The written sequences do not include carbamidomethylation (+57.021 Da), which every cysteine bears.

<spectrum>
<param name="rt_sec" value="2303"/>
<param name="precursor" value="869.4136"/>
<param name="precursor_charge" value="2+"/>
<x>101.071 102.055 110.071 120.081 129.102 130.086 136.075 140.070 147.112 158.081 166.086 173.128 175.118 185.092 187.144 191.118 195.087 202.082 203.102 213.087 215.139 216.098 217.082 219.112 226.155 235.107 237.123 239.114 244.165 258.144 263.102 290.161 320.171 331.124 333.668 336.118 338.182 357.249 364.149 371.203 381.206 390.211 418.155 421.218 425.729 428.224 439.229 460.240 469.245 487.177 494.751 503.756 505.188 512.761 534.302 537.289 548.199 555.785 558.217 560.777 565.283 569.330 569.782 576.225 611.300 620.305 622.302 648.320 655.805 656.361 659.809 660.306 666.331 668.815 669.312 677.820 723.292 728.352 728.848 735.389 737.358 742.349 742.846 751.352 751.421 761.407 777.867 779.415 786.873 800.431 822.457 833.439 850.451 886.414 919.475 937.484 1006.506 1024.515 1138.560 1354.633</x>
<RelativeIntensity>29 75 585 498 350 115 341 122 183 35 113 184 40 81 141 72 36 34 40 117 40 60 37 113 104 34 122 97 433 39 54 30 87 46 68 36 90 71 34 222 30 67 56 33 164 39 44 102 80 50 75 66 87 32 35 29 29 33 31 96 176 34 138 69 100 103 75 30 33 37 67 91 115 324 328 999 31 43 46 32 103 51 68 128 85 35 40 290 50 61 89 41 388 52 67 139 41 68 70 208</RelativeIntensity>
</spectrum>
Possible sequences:
  RVDGHTLASSNTDFAF [99%]
Chemical formula: C75H112N22O26; Error: +0.5 ppm; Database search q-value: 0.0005; Specificity: one end was not made by the enzyme; Residues whose order the peaks leave open: R1-D3
Peak identities: 110.071 [imm H] | 120.081 [imm F] | 166.086 [y1] | 187.144 [int(TL-CO)] | 195.087 [int(GH)] | 202.082 [int(SN)] | 215.139 [int(TL)] | 216.098 [int(NT)] | 217.082 [int(TD)] | 219.112 [y2-H2O] | 235.107 [int(DF-CO)] | 237.123 [y2] | 239.114 [int(HT)] | 263.102 [int(DF)] | 331.124 [int(NTD)] | 364.149 [int(TDF)] | 371.203 [b3] | 418.155 [int(SNTD)] | 425.729 [b8(2+)] | 428.224 [b4] | 460.240 [b9-H2O(2+)] | 469.245 [b9(2+)] | 503.756 [b10-H2O(2+)] | 512.761 [b10(2+)] | 537.289 [a5] | 560.777 [b11-H2O(2+)] | 565.283 [b5] | 569.782 [b11(2+)] | 611.300 [b12-H2O(2+)] | 620.305 [b12(2+)] | 648.320 [b6-H2O] | 655.805 [y12(2+)] | 666.331 [b6] | 668.815 [b13-H2O(2+)] | 669.312 [b13-NH3(2+)] | 677.820 [b13(2+)] | 742.349 [b14-H2O(2+)] | 742.846 [b14-NH3(2+)] | 751.352 [b14(2+)] | 751.421 [a7] | 761.407 [b7-H2O] | 777.867 [b15-H2O(2+)] | 779.415 [b7] | 786.873 [b15(2+)] | 822.457 [a8] | 850.451 [b8] | 919.475 [b9-H2O] | 937.484 [b9] | 1006.506 [b10-H2O] | 1024.515 [b10] | 1138.560 [b11] | 1354.633 [b13]

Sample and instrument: Protease for the digest: trypsin. Instrument = Q Exactive HF-X.